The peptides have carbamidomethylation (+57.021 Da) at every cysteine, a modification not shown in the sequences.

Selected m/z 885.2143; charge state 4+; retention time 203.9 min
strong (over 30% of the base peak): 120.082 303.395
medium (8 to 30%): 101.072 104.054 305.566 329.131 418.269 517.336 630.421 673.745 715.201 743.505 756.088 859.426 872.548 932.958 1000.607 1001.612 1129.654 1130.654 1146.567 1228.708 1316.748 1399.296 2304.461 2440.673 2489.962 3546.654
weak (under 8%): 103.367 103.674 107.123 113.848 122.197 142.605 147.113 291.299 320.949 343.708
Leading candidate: GPIDTDKTAAIHAEAPEFVQMSVEQEILVTGIK (good, 90%)
Matched intensity: 46%
Cleavages seen: 11 of 32
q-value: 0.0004
Protein's organism: Drosophila melanogaster
Precursor neutral mass: 3536.828 Da
Residues the ladder does not order: G1-E17, V19-S22, T30-I32
Matched peaks:
- y1, 147.113
- y4, 418.269
- y5, 517.336
- y6, 630.421
- y7, 743.505
- y8, 872.548
- y9, 1000.607
- y10, 1129.654
- y11, 1228.708
- b17^2+, 859.426
- b18^2+, 932.958
- immonium Q, 101.072
- immonium M, 104.054
- immonium F, 120.082
- y9 iso1, 1001.612
- y10 iso1, 1130.654

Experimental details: organism=Drosophila melanogaster. Peptides were produced with trypsin as the protease. The data were collected using HCD fragmentation.